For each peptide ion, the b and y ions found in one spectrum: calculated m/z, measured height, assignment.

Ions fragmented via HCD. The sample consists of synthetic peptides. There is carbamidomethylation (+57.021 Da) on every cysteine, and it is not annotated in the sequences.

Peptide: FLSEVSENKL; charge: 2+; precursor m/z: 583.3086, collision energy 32
132.102 = 2 [y1];
260.197 = 12 [y2];
261.160 = 40 [b2];
345.195 = 1 [y6(2+)];
348.192 = 8 [b3];
374.240 = 20 [y3];
453.232 = 1 [y8(2+)];
477.234 = 5 [b4];
503.282 = 6 [y4];
509.774 = 1 [y9(2+)];
517.761 = 2 [b9(2+)];
576.303 = 2 [b5];
590.314 = 37 [y5];
689.383 = 24 [y6];
792.377 = 3 [b7];
818.425 = 13 [y7];
905.457 = 100 [y8];
1018.542 = 11 [y9]

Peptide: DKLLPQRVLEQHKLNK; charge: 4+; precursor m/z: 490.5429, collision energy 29
147.113 = 11 [y1];
244.129 = 22 [b2];
251.671 = 1 [y4(2+)];
261.156 = 4 [y2];
320.200 = 5 [y5(2+)];
357.213 = 13 [b3];
374.240 = 8 [y3];
384.230 = 6 [y6(2+)];
448.751 = 1 [y7(2+)];
464.941 = 1 [y11(3+)];
470.297 = 9 [b4];
475.793 = 3 [b8(2+)];
486.612 = 3 [b12(3+)];
497.291 = 100 [y12(3+)];
502.335 = 9 [y4];
529.311 = 17 [b13(3+)];
532.335 = 2 [b9(2+)];
534.986 = 47 [y13(3+)];
554.827 = 2 [y9(2+)];
567.005 = 10 [b14(3+)];
567.350 = 8 [b5];
572.681 = 53 [y14(3+)];
596.856 = 7 [b10(2+)];
605.020 = 5 [b15(3+)];
639.394 = 4 [y5];
660.885 = 3 [b11(2+)];
696.907 = 2 [y11(2+)];
729.415 = 5 [b12(2+)];
745.434 = 67 [y12(2+)];
801.976 = 2 [y13(2+)];
950.578 = 1 [b8]

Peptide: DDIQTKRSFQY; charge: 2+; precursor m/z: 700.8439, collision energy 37
182.081 = 26 [y1];
231.061 = 77 [b2];
310.140 = 10 [y2];
344.145 = 30 [b3];
429.227 = 2 [b7(2+)];
457.208 = 1 [y3];
465.246 = 3 [y7(2+)];
472.204 = 4 [b4];
529.275 = 8 [y8(2+)];
546.278 = 3 [b9(2+)];
573.251 = 2 [b5];
585.817 = 11 [y9(2+)];
610.307 = 2 [b10(2+)];
643.330 = 3 [y10(2+)];
700.341 = 31 [y5];
701.346 = 16 [b6];
828.436 = 40 [y6];
857.448 = 5 [b7];
929.484 = 100 [y7];
944.480 = 3 [b8];
1057.542 = 68 [y8];
1091.548 = 5 [b9];
1170.627 = 6 [y9];
1219.607 = 1 [b10]

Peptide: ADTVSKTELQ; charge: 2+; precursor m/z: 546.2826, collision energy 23
147.076 = 35 [y1];
187.071 = 20 [b2];
260.160 = 10 [y2];
288.119 = 34 [b3];
387.187 = 14 [b4];
389.203 = 1 [y3];
402.727 = 1 [y7(2+)];
416.706 = 3 [b8(2+)];
453.251 = 11 [y8(2+)];
473.248 = 7 [b9(2+)];
474.219 = 5 [b5];
490.251 = 2 [y4];
510.764 = 1 [y9(2+)];
602.314 = 3 [b6];
618.346 = 13 [y5];
703.362 = 3 [b7];
705.378 = 100 [y6];
804.446 = 25 [y7];
832.405 = 25 [b8];
905.494 = 19 [y8];
945.489 = 56 [b9];
1020.521 = 2 [y9]

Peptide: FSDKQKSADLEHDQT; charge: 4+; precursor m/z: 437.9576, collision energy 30
120.066 = 42 [y1];
235.108 = 22 [b2];
336.498 = 12 [b9(3+)];
350.135 = 7 [b3];
363.151 = 2 [y3];
367.695 = 6 [b6(2+)];
411.211 = 10 [b7(2+)];
446.730 = 10 [b8(2+)];
462.893 = 8 [b12(3+)];
467.232 = 3 [y12(3+)];
478.230 = 4 [b4];
501.235 = 40 [b13(3+)];
504.243 = 100 [b9(2+)];
534.585 = 4 [y14(3+)];
543.922 = 7 [b14(3+)];
560.785 = 8 [b10(2+)];
606.288 = 15 [b5];
625.307 = 13 [b11(2+)];
693.836 = 3 [b12(2+)];
734.383 = 4 [b6];
742.337 = 8 [y6];
751.350 = 16 [b13(2+)];
892.452 = 3 [b8];
1007.479 = 3 [b9]

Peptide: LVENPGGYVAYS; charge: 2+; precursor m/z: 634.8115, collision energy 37
106.050 = 36 [y1];
213.160 = 54 [b2];
269.113 = 100 [y2];
342.202 = 13 [b3];
439.219 = 7 [y4];
456.245 = 20 [b4];
610.320 = 10 [b6];
667.341 = 44 [b7];
813.378 = 51 [y8];
830.404 = 91 [b8];
929.473 = 23 [b9]

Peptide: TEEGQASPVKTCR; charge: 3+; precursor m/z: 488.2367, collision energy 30
175.119 = 2 [y1];
231.098 = 38 [b2];
282.650 = 1 [y4(2+)];
335.150 = 2 [y2];
360.140 = 3 [b3];
380.710 = 13 [y6(2+)];
424.226 = 14 [y7(2+)];
436.197 = 9 [y3];
459.745 = 13 [y8(2+)];
523.774 = 6 [y9(2+)];
552.285 = 45 [y10(2+)];
564.292 = 11 [y4];
616.257 = 1 [b6];
616.806 = 100 [y11(2+)];
663.361 = 3 [y5];
681.328 = 15 [y12(2+)];
760.413 = 37 [y6];
847.445 = 16 [y7];
918.483 = 12 [y8];
1046.541 = 1 [y9];
1103.563 = 1 [y10]

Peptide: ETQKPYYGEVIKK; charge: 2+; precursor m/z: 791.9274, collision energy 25
147.113 = 8 [y1];
275.208 = 17 [y2];
359.156 = 10 [b3];
388.292 = 12 [y3];
612.853 = 7 [y10(2+)];
676.882 = 9 [y11(2+)];
727.406 = 13 [y12(2+)];
747.367 = 7 [b6];
1096.495 = 6 [b9];
1096.604 = 100 [y9];
1195.563 = 10 [b10];
1224.699 = 9 [y10];
1308.647 = 29 [b11]

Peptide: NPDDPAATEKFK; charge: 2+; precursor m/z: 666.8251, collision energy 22
147.113 = 6 [y1];
212.103 = 21 [b2];
294.181 = 9 [y2];
327.130 = 11 [b3];
422.276 = 5 [y3];
442.157 = 86 [b4];
446.250 = 14 [y8(2+)];
503.764 = 8 [y9(2+)];
551.319 = 3 [y4];
561.277 = 51 [y10(2+)];
593.772 = 3 [b11(2+)];
609.804 = 84 [y11(2+)];
652.366 = 9 [y5];
681.284 = 5 [b7];
723.404 = 8 [y6];
782.332 = 3 [b8];
794.441 = 5 [y7];
891.493 = 100 [y8];
911.374 = 3 [b9];
1006.520 = 29 [y9];
1039.469 = 4 [b10];
1121.547 = 11 [y10];
1186.537 = 4 [b11]

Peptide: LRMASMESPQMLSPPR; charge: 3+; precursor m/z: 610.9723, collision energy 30
175.119 = 12 [y1];
185.116 = 4 [y3(2+)];
201.120 = 6 [b3(2+)];
272.172 = 5 [y2];
369.224 = 49 [y3];
410.196 = 5 [b7(2+)];
453.712 = 6 [b8(2+)];
456.257 = 100 [y4];
463.250 = 60 [y8(2+)];
472.270 = 2 [b4];
502.239 = 10 [b9(2+)];
506.766 = 2 [y9(2+)];
559.302 = 8 [b5];
566.268 = 12 [b10(2+)];
569.341 = 73 [y5];
631.788 = 7 [b11(2+)];
688.330 = 2 [b12(2+)];
690.343 = 17 [b6];
700.381 = 71 [y6];
731.846 = 2 [b13(2+)];
819.385 = 46 [b7];
828.440 = 22 [y7];
906.417 = 75 [b8];
925.492 = 23 [y8];
1012.524 = 5 [y9];
1131.529 = 21 [b10];
1262.569 = 6 [b11]

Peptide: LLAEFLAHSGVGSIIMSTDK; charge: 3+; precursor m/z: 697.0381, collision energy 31
147.113 = 7 [y1];
227.175 = 58 [b2];
262.140 = 5 [y2];
298.213 = 11 [b3];
363.187 = 5 [y3];
427.255 = 4 [b4];
450.219 = 13 [y4];
574.324 = 2 [b5];
581.260 = 18 [y5];
666.335 = 18 [y13(2+)];
694.344 = 20 [y6];
698.385 = 2 [b14(2+)];
701.853 = 8 [y14(2+)];
758.395 = 10 [y15(2+)];
807.428 = 5 [y7];
831.930 = 18 [y16(2+)];
894.460 = 6 [y8];
896.451 = 15 [y17(2+)];
931.969 = 100 [y18(2+)];
951.482 = 16 [y9];
988.512 = 16 [y19(2+)];
1050.550 = 2 [y10];
1107.571 = 9 [y11];
1194.604 = 14 [y12];
1282.679 = 3 [b13];
1331.662 = 8 [y13];
1402.699 = 5 [y14]

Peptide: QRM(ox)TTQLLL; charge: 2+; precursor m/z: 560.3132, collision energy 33
132.102 = 13 [y1];
245.186 = 33 [y2];
267.129 = 1 [b4(2+)];
285.167 = 3 [b2];
317.652 = 5 [b5(2+)];
381.682 = 33 [b6(2+)];
432.202 = 2 [b3];
438.224 = 19 [b7(2+)];
494.766 = 2 [b8(2+)];
533.250 = 6 [b4];
634.298 = 21 [b5];
762.356 = 99 [b6];
875.440 = 100 [b7];
988.524 = 11 [b8]

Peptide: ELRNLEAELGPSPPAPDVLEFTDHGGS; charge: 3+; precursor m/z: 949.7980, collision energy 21
357.152 = 1 [y4];
399.235 = 1 [b3];
472.179 = 1 [y5];
478.246 = 2 [b8(2+)];
534.788 = 2 [b9(2+)];
563.299 = 6 [b10(2+)];
573.226 = 2 [y6];
611.825 = 1 [b11(2+)];
626.362 = 1 [b5];
637.288 = 7 [y12(2+)];
655.341 = 8 [b12(2+)];
703.867 = 3 [b13(2+)];
720.295 = 3 [y7];
752.394 = 2 [b14(2+)];
755.405 = 4 [b6];
769.860 = 100 [y15(2+)];
787.912 = 7 [b15(2+)];
813.376 = 1 [y16(2+)];
826.442 = 4 [b7];
836.439 = 1 [b16(2+)];
849.337 = 3 [y8];
861.902 = 20 [y17(2+)];
890.413 = 17 [y18(2+)];
893.952 = 1 [b17(2+)];
943.486 = 2 [b18(2+)];
946.955 = 5 [y19(2+)];
955.484 = 10 [b8];
962.421 = 3 [y9];
1000.028 = 1 [b19(2+)];
1011.476 = 1 [y20(2+)];
1046.995 = 1 [y21(2+)];
1061.490 = 1 [y10];
1064.550 = 1 [b20(2+)];
1068.568 = 15 [b9];
1111.516 = 1 [y22(2+)];
1125.590 = 19 [b10];
1138.084 = 1 [b21(2+)];
1176.517 = 1 [y11];
1246.121 = 1 [b23(2+)];
1273.570 = 13 [y12];
1309.675 = 32 [b12];
1344.607 = 2 [y13];
1441.659 = 9 [y14];
1538.712 = 13 [y15];
1574.817 = 3 [b15];
1625.744 = 1 [y16];
1722.797 = 1 [y17];
1779.818 = 1 [y18]

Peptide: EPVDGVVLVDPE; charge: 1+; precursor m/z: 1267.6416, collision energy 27
245.113 = 20 [y2];
326.171 = 5 [b3];
360.140 = 11 [y3];
441.198 = 6 [b4];
459.209 = 1 [y4];
498.219 = 7 [b5];
572.293 = 4 [y5];
597.288 = 68 [b6];
671.361 = 10 [y6];
696.356 = 92 [b7];
809.440 = 100 [b8];
908.509 = 85 [b9];
1023.536 = 84 [b10];
1120.589 = 1 [b11]